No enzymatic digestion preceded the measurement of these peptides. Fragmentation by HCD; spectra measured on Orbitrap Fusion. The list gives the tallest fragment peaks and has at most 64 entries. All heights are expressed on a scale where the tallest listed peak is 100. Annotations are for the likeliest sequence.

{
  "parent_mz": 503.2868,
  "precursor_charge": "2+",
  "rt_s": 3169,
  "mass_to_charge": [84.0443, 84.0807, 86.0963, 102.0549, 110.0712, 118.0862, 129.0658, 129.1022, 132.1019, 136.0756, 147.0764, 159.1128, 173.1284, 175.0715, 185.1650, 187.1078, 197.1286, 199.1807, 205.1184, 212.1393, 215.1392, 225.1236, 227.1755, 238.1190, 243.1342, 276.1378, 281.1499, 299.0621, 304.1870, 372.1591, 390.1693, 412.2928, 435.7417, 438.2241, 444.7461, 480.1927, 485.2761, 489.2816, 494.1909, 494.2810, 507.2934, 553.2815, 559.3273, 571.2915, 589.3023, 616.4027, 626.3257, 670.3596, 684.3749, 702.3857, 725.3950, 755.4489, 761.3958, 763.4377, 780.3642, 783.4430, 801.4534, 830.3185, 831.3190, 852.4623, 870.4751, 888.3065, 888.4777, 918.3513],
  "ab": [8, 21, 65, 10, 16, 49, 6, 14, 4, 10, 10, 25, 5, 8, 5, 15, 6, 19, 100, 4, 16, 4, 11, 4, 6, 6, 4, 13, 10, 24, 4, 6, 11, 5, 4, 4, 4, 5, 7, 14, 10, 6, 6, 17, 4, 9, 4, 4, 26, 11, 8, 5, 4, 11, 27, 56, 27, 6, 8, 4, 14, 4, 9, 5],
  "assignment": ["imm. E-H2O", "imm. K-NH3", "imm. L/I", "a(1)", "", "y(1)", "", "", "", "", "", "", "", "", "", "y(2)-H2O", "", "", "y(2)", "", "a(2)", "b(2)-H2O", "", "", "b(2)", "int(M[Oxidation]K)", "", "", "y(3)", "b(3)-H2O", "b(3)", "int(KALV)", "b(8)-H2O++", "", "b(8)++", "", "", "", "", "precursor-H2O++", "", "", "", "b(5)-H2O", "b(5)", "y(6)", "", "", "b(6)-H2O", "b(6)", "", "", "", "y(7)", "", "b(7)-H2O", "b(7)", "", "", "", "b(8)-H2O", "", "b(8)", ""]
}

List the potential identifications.
ELM[Oxidation]KALVSV
Match confidence: 99%